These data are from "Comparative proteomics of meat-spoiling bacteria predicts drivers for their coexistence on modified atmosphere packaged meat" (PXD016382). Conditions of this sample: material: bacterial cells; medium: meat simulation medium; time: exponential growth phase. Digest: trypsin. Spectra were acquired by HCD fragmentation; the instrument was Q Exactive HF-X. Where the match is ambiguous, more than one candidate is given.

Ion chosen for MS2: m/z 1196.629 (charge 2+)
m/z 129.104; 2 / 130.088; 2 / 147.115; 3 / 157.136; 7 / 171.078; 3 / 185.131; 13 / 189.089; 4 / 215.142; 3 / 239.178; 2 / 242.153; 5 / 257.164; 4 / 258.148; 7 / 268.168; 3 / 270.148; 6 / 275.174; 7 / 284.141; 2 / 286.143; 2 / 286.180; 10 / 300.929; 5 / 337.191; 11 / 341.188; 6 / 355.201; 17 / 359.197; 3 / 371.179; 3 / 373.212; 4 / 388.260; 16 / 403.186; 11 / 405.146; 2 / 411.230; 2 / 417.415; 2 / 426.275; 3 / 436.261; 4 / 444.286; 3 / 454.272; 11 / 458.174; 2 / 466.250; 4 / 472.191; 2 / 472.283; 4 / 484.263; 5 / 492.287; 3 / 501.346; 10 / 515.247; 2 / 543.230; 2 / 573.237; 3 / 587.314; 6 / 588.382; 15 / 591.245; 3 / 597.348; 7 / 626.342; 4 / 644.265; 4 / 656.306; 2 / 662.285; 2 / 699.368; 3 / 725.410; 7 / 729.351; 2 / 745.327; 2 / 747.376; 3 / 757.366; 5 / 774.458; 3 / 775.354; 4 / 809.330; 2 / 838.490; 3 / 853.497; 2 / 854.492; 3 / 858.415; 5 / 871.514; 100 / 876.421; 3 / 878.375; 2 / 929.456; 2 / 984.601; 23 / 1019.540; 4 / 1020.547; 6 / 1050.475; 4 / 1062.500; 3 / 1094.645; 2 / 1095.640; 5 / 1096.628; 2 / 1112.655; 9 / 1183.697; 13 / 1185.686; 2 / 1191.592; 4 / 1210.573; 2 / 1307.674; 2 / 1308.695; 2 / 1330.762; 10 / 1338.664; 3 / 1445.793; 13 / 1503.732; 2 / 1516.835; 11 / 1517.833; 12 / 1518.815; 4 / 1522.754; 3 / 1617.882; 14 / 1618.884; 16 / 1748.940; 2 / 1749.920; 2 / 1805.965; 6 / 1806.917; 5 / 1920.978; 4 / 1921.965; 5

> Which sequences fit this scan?
AITSVDGMTADFAQLPWSLLQK [99%]

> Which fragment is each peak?
y1-18 129.104, y1-17 130.088, y1 147.115, a2 157.136, internal TS-18 171.078, b2 185.131, internal TS 189.089, internal IT 215.142, internal QL 242.153, y2-18 257.164, y2-17 258.148, b3-18 268.168, y2 275.174, internal PW 284.141, b3 286.180, b4-18 355.201, b4 373.212, y3 388.260, internal TSVD 403.186, internal DGMT 405.146, a5 444.286, b5-18 454.272, b5 472.283, internal LPWS 484.263, y4 501.346, b6 587.314, y5 588.382, internal PWSLL 597.348, internal PWSLLQ 725.410, b8-18 757.366, y6 774.458, y7-18 853.497, y7-17 854.492, b9-18 858.415, y7 871.514, b9 876.421, b10-18 929.456, y8 984.601, b11 1062.500, y9-18 1094.645, y9-17 1095.640, y9 1112.655, y10 1183.697, y11 1330.762, y12 1445.793, b15-18 1503.732, y13 1516.835, y13 isotope 1517.833, y14 1617.882, y14 isotope 1618.884, y15 1748.940, y16 1805.965, y17 1920.978

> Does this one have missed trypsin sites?
Count: 0.

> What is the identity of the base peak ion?
m/z 871.514 is assigned as y7, that is, the last 7 residues (PWSLLQK), charge 1+.

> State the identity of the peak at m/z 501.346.
Ion y4 is the peak at m/z 501.346: the last 4 residues (LLQK), charge 1+.

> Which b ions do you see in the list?
b2, b3, b4, b5, b6, b9 and b11.